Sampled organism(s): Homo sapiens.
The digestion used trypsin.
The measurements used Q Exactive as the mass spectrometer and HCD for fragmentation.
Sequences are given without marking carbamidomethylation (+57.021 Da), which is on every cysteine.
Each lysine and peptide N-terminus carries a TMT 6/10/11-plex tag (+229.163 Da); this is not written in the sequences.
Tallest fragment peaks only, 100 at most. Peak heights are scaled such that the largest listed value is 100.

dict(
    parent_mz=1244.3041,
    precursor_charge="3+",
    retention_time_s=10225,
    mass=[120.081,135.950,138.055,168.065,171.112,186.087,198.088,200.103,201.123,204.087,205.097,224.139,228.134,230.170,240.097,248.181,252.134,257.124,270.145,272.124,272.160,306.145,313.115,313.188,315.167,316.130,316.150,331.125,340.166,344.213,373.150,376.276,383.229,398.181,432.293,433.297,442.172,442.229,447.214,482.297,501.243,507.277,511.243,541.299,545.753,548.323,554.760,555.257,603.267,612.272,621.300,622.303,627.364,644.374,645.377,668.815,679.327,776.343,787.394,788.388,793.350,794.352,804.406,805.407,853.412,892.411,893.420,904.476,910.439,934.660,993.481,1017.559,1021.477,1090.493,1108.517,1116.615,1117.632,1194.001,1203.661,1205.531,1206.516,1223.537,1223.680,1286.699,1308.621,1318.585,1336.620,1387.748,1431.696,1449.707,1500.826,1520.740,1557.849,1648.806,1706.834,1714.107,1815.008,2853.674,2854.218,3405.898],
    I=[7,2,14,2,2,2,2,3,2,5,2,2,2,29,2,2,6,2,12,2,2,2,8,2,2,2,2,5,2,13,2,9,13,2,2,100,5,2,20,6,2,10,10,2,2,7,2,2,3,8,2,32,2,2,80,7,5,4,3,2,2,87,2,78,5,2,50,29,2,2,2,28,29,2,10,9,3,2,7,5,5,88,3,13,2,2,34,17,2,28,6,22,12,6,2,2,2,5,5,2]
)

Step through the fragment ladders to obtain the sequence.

Converting the precursor at m/z 1244.3041 (3+) to neutral mass gives 3729.890 Da.

y series from the C-terminal end, starting value H2O + H+ (19.018):
y1 376.276: +357.258 = K(+229.16)
y2 433.297: +57.021 = G
y3 548.323: +115.026 = D
y4 645.377: +97.054 = P
y5 805.407: +160.030 = C(+57.02)
y6 904.476: +99.069 = V
y7 1017.559: +113.083 = L/I
y9 1203.661: +186.102 = possibly S + V
MH+ minus the last y ion: 2527.24 = an open gap

b-ion ladder, read starting at the N-terminus, from a single proton (1.007):
b1 344.213: +343.206 = N with the terminal +229.16
b2 507.277: +163.064 = Y
b3 622.303: +115.026 = D
b4 679.327: +57.024 = G
b5 794.352: +115.025 = D
b6 893.420: +99.068 = V
b7 1021.477: +128.057 = Q
b8 1108.517: +87.040 = S
b9 1223.537: +115.020 = D
b10 1336.620: +113.083 = L/I
b11 1449.707: +113.087 = L/I
b12 1520.740: +71.033 = A
b13 1648.806: +128.066 = Q

The complement of y 1203.661 lies 879.44 from b 1648.806: an open gap

Together the steps give NYDGDVQSDLLAQ[879.44][186.102]LVCPDGK, with each open stretch written as its mass. Leu and Ile weigh the same, so both are written L.

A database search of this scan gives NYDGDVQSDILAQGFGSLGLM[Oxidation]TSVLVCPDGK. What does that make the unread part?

GFGSLGLM[Oxidation]T accounts for the 879.44 gap (calc. 879.416).
SV accounts for the 186.102 gap (calc. 186.100).
Its calculated mass is 3729.864 Da, and the precursor gives 3729.890.

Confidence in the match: 90%
Assigned peaks: 433.297 -> y2; 1223.537 -> b9; 794.352 -> b5; 645.377 -> y4; 805.407 -> y5; 893.420 -> b6; 1336.620 -> b10; 622.303 -> b3; 1021.477 -> b7; 230.170 -> whole tag; 904.476 -> y6; 1017.559 -> y7; 1449.707 -> b11; 1520.740 -> b12; 1387.748 -> y11-CH4SO; 1286.699 -> y10-H2O; 344.213 -> b1; 1557.849 -> y13-CH4SO; 1108.517 -> b8; 507.277 -> b2; 376.276 -> y1; 313.115 -> internal QSD-H2O; 548.323 -> y3; 120.081 -> imm(F); 1203.661 -> y9; 1500.826 -> y12-CH4SO; 1648.806 -> b13; 1205.531 -> b9-H2O; 1206.516 -> b9-NH3; 331.125 -> internal QSD; 679.327 -> b4; 776.343 -> b5-H2O; 200.103 -> internal AQ; 787.394 -> y5-H2O; 788.388 -> y5-NH3; 186.087 -> internal QG; 1431.696 -> b11-H2O; 228.134 -> internal VQ; 993.481 -> a7; 201.123 -> internal SL; 1308.621 -> a10; 257.124 -> internal AQG; 313.188 -> internal LAQ; 316.150 -> internal SDI; 315.167 -> internal VQS; 627.364 -> y4-H2O; 1090.493 -> b8-H2O; 171.112 -> internal LG; 205.097 -> internal GF; 272.124 -> internal GDV